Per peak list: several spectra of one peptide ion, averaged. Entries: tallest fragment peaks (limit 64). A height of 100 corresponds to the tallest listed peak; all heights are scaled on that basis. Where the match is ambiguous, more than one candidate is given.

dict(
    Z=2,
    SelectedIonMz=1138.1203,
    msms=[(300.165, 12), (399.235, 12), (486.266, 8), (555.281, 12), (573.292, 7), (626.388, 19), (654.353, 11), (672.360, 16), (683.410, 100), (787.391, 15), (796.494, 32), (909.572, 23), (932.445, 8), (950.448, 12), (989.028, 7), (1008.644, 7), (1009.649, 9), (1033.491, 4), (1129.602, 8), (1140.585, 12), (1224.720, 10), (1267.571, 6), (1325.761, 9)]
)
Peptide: LWVSSVDYTTDVLIGPQILR (prob. 99%)
Elemental formula: C105H167N25O31 | Monoisotopic mass: 2274.2260 Da | Share of listed intensity explained: 92% | Bonds covered: 13 of 19 | Order not fixed by the main ion series: L1-W2, T10-D11, P16-R20
Explained peaks: {"b2+": 300.165, "b3+": 399.235, "b4+": 486.266, "b5-H2O+": 555.281, "b5+": 573.292, "y5+": 626.388, "b6-H2O+": 654.353, "b6+": 672.360, "y6+": 683.410, "b7+": 787.391, "y7+": 796.494, "y8+": 909.572, "b8-H2O+": 932.445, "b8+": 950.448, "y9+": 1008.644, "b9-H2O+": 1033.491, "p-NH3++": 1129.602, "y11+": 1224.720, "b11+": 1267.571, "y12+": 1325.761}

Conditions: Sample from Zea mays. MS2 fragmentation method: CID.